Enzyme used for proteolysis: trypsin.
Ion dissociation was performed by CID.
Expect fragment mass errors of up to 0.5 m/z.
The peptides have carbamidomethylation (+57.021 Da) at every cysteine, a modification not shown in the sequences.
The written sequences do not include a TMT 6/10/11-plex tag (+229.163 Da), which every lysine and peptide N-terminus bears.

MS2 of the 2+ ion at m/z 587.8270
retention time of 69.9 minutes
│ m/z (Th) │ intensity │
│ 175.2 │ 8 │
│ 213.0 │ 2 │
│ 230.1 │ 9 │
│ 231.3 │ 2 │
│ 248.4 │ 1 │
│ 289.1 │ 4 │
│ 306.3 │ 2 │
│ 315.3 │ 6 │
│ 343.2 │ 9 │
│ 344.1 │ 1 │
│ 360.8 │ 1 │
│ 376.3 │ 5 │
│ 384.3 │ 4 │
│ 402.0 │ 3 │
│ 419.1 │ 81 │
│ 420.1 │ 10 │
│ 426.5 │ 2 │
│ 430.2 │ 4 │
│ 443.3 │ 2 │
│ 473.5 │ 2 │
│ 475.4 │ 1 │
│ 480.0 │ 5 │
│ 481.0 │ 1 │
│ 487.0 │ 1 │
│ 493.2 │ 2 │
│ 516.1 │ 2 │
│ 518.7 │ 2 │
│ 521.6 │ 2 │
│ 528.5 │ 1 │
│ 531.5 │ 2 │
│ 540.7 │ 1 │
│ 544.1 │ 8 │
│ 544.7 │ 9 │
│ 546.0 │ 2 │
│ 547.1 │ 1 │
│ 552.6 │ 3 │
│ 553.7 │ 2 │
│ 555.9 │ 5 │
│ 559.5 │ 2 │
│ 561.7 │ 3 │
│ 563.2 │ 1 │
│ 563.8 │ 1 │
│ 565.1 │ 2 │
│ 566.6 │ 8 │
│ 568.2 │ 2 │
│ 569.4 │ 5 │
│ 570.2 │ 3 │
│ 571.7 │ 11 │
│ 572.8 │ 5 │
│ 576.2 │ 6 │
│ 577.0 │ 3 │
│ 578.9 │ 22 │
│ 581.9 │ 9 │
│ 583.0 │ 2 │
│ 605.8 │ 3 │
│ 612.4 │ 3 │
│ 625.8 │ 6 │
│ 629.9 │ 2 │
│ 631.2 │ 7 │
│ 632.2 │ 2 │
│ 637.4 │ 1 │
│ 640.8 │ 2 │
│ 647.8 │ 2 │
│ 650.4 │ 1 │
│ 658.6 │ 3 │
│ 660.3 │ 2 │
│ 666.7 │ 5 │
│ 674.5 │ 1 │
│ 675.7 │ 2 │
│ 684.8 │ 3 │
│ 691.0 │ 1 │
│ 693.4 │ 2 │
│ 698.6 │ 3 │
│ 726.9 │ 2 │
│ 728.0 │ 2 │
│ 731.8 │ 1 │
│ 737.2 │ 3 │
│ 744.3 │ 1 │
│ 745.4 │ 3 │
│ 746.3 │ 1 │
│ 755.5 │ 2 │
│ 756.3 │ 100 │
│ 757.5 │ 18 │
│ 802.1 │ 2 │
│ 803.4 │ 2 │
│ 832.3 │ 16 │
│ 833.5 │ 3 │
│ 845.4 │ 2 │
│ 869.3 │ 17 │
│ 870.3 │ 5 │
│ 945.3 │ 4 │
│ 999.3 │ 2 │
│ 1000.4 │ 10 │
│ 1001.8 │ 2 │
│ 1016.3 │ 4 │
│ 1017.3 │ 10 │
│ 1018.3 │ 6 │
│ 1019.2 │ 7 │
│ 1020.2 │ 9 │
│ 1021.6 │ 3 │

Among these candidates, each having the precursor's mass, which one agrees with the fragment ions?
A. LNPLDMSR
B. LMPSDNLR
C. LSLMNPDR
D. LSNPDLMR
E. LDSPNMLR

D
Match counts for b and y ions: 4 for A, 7 for B, 8 for C, 12 for D and 8 for E.

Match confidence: firm
Peak annotations: 175.2 y1; 315.3 a1; 343.2 b1; 419.1 y3; 420.1 y3 isotope; 430.2 b2; 544.1 b3; 578.9 precursor-H2O 2+; 631.2 y5; 632.2 y5 isotope; 745.4 y6; 746.3 y6 isotope; 756.3 b5; 757.5 b5 isotope; 832.3 y7; 833.5 y7 isotope; 869.3 b6; 870.3 b6 isotope; 1000.4 b7